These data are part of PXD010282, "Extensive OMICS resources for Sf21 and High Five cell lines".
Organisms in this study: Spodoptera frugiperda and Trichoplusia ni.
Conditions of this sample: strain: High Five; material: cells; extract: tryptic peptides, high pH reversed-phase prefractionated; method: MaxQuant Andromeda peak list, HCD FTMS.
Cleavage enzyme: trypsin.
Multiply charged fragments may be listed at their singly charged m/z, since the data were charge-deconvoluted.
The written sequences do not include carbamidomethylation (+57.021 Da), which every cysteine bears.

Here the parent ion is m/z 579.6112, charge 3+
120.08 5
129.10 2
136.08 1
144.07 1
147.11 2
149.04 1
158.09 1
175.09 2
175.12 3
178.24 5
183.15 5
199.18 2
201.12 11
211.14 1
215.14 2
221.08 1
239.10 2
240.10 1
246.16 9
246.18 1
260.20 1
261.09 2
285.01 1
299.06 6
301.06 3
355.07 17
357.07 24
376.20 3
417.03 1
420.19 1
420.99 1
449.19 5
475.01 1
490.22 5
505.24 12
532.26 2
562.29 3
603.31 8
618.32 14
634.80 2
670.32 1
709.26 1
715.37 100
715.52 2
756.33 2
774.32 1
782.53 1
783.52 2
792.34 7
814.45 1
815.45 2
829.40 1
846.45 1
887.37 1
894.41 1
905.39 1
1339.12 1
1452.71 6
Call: LTTTDMEMVPLENSR [0.99]
Monoisotopic mass: 1735.8121 Da; Cleavages seen: 9 of 14; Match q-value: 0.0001; Taxon: Trichoplusia ni; Neutral mass: 1735.812 Da
Assignments: 158.09 y1-NH3; 175.12 y1; 183.15 int. PL-CO; 211.14 int. PL; 215.14 b2; 261.09 int. ME; 376.20 y3; 505.24 y4; 532.26 b5; 618.32 y5; 715.37 y6; 774.32 b7-H2O; 792.34 b7; 814.45 y7; 905.39 b8-H2O